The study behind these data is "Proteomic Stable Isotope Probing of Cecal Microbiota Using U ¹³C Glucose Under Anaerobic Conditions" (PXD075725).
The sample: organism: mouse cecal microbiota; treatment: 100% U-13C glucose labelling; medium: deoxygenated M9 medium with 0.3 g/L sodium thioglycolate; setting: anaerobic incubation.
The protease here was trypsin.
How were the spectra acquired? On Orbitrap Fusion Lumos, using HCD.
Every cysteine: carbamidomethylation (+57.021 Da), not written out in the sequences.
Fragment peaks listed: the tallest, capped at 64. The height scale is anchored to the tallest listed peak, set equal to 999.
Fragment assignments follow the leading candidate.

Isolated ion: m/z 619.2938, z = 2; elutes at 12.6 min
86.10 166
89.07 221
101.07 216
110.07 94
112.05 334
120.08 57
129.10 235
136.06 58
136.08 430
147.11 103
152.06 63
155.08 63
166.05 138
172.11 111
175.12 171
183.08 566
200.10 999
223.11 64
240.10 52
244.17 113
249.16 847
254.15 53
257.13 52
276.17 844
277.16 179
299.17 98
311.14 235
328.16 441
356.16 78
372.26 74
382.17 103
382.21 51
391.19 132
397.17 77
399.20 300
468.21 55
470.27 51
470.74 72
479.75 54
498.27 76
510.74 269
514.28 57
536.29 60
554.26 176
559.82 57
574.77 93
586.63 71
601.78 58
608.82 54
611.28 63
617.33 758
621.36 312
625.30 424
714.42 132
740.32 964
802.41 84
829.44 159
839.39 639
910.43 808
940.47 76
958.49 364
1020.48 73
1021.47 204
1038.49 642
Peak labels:
200.10	b2
740.32	y6
276.17	y2
910.43	y8
1038.49	y9
839.39	y7
183.08	b2-NH3
328.16	b3
136.08	Imm-Y
625.30	y5
399.20	b4
510.74	y9-H2O++
311.14	b3-NH3
101.07	Imm-Q
1021.47	y9-NH3
554.26	y4
175.12	y1
391.19	y3
172.11	a2
382.17	b4-NH3
299.17	int. QAV
574.77	y10-H2O++
498.27	b5
1020.48	y9-H2O
257.13	int. QQ
470.27	a5
Top candidate: AQQAVDAYDTR
Conf.: 99%
Modified residues: none
Formula: C51H80N16O20
Calculated monoisotopic mass: 1236.5735 Da
Share of listed intensity explained: 62%
Bonds covered: 9 of 10
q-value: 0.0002
Further peaks fit a co-eluting peptide: YIEDGGIDKPK, 2+, precursor 617.82. Ions: y1 147.11, y2 244.17, b2 277.16, y3 372.26, y7 714.42, y8 829.44, y9 958.49